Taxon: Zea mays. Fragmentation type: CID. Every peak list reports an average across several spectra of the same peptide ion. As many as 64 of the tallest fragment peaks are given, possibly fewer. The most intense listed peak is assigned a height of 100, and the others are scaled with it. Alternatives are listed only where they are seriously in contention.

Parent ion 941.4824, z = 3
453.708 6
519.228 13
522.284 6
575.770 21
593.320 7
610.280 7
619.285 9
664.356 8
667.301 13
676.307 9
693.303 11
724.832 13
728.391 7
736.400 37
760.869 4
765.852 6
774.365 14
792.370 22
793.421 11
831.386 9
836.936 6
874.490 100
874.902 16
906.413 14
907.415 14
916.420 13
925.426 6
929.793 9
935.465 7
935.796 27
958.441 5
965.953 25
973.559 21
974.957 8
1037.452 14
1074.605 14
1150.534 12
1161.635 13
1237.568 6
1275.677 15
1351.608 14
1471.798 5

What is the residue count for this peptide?
A total of 26 residues.

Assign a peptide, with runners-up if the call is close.
HC(+57.02)PNALVNMISNPVNSTVPIAAEVFK - 0.99

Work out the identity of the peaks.
453.708,b(8)^2+
519.228,b(9)^2+
522.284,y(4)
575.770,b(10)^2+
593.320,y(5)
610.280,b(11)-H2O^2+
619.285,b(11)^2+
664.356,y(6)
667.301,b(12)-H2O^2+
676.307,b(12)^2+
693.303,b(6)
724.832,b(13)^2+
736.400,y(14)^2+
765.852,b(14)-NH3^2+
774.365,b(14)^2+
792.370,b(7)
793.421,y(15)^2+
831.386,b(15)^2+
836.936,y(16)^2+
874.490,y(8)
874.902,b(16)^2+
906.413,b(8)
907.415,b(8) M+1
916.420,b(17)-H2O^2+
925.426,b(17)^2+
935.465,prec-H2O^3+
935.796,prec-NH3^3+
965.953,b(18)-H2O^2+
973.559,y(9)
974.957,b(18)^2+
1037.452,b(9)
1074.605,y(10)
1150.534,b(10)
1161.635,y(11)
1237.568,b(11)
1275.677,y(12)
1351.608,b(12)
1471.798,y(14)

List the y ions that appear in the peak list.
y4, y5, y6, y8, y9, y10, y11, y12, y14, y15 and y16.

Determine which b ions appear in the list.
b6, b7, b8, b9, b10, b11, b12, b13, b14, b15, b16, b17 and b18.

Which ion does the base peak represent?
It is y(8) at m/z 874.490: the last 8 residues (PIAAEVFK), charge 1+.